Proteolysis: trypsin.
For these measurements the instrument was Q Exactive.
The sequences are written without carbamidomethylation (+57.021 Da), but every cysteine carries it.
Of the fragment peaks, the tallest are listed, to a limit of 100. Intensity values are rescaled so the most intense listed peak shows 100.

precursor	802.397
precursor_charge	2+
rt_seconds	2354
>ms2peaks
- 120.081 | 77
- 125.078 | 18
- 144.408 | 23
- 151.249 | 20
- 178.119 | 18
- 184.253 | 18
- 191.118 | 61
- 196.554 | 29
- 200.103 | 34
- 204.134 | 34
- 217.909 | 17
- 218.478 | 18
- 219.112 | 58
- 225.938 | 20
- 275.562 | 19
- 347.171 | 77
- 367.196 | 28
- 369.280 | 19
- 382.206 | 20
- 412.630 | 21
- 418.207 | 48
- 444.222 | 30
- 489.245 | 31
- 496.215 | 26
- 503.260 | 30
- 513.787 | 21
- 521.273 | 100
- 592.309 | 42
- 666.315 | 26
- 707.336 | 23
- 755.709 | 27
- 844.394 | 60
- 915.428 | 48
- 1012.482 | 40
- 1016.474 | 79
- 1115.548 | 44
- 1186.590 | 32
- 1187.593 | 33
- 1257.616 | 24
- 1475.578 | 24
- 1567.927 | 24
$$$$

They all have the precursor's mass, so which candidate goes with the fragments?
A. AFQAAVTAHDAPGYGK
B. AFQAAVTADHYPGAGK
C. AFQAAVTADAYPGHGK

Option A, AFQAAVTAHDAPGYGK. The number of matched b and y ions is 16 for A, 13 for B and 11 for C.

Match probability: 99%
Assignments: immonium F = 120.081, a_2 = 191.118, internal-QA = 200.103, y_2 = 204.134, b_2 = 219.112, b_3 = 347.171, y_3 = 367.196, b_4 = 418.207, b_5 = 489.245, y_5 = 521.273, y_6 = 592.309, y_7 = 707.336, y_8 = 844.394, y_9 = 915.428, b_10 = 1012.482, y_10 = 1016.474, y_11 = 1115.548, y_12 = 1186.590, y_12 13C = 1187.593, y_13 = 1257.616